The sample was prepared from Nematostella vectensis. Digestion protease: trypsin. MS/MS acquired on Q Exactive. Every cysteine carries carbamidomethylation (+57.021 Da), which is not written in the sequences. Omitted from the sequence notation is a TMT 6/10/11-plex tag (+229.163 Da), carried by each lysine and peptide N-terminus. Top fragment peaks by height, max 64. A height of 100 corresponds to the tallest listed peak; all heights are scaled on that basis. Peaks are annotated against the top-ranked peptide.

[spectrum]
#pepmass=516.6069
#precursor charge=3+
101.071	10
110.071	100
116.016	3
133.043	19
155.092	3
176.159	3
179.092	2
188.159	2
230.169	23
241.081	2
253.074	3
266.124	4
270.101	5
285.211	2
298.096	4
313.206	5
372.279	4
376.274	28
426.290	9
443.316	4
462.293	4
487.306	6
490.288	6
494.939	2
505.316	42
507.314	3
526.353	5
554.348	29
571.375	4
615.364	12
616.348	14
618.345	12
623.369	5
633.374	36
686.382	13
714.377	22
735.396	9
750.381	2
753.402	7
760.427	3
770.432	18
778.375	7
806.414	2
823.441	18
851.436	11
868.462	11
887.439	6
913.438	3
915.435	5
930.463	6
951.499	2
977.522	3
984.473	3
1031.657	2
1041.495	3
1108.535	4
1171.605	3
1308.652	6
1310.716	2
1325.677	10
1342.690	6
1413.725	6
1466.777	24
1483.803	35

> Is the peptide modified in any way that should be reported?
Yes. Present: oxidation on M1.

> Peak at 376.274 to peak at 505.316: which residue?
The distance between the peaks is 129.042, which fits the residue mass of glutamate (E), 129.043.

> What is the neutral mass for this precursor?
Mass (neutral) 1546.799 Da, computed as (m/z − 1.00728) × 3.

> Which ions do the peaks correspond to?
376.274 = y1 +K, 505.316 = y2 +E, 633.374 = y3 +Q, 770.432 = y4 +H, 930.463 = y5 +C, 1171.605 = y7 +LQ, 490.288 = b2 +M[Oxidation]L, 618.345 = b3 +Q, 778.375 = b4 +C, 915.435 = b5 +H, 487.306 = y2-H2O, 615.364 = y3-H2O, 616.348 = y3-NH3, 753.402 = y4-NH3, 913.438 = y5-NH3, 1041.495 = y6-NH3, 426.290 = b2-CH4SO, 554.348 = b3-CH4SO, 714.377 = b4-CH4SO, 851.436 = b5-CH4SO, 1108.535 = b7-CH4SO, 462.293 = a2, 750.381 = a4, 887.439 = a5, 266.124 = int(HQ), 270.101 = int(CH-CO), 298.096 = int(CH), 101.071 = Imm-Q, 110.071 = Imm-H, 133.043 = Imm-C(cam), 230.169 = whole tag

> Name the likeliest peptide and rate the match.
M[Oxidation]LQCHQEK (firm, 99%)

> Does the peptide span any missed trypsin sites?
There are none.